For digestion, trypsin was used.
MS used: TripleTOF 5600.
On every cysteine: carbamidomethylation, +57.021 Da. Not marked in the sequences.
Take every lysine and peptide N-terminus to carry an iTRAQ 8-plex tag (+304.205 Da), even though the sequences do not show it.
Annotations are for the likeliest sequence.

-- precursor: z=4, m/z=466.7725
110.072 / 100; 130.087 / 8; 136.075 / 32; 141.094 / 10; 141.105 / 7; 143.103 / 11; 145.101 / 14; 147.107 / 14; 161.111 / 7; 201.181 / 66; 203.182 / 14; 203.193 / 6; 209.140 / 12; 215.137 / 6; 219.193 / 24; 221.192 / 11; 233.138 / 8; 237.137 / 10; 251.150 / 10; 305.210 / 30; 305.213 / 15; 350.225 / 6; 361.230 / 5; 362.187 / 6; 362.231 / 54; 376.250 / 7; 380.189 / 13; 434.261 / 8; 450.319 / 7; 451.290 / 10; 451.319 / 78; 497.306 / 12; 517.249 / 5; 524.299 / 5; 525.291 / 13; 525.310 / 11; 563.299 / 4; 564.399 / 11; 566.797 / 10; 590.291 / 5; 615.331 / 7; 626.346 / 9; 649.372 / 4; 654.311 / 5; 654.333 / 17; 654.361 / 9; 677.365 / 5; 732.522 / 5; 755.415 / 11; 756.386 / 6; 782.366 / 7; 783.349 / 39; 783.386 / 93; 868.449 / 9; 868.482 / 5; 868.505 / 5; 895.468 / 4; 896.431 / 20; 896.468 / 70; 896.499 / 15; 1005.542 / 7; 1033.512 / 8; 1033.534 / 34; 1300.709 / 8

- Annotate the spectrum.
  {"451.319": "y1 +K", "564.399": "y2 +L", "362.231": "b1 +G", "525.291": "b2 +Y", "654.333": "b3 +E", "783.386": "b4 +E", "896.468": "b5 +I", "1033.534": "b6 +H", "566.797": "b7++ +V", "615.331": "b8++ +P", "1300.709": "b9 +A", "497.306": "a2", "626.346": "a3", "209.140": "internal HV-CO", "237.137": "internal HV", "251.150": "internal IH", "110.072": "Imm-H", "136.075": "Imm-Y", "305.213": "cleaved tag"}

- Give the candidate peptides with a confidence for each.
  - GYEEIHVPALK (firm, 99%)

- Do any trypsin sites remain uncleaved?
  It has none.

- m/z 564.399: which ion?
  That's y2 at m/z 564.399, in other words the last 2 residues (LK), charge 1+.

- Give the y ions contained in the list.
  y1 and y2.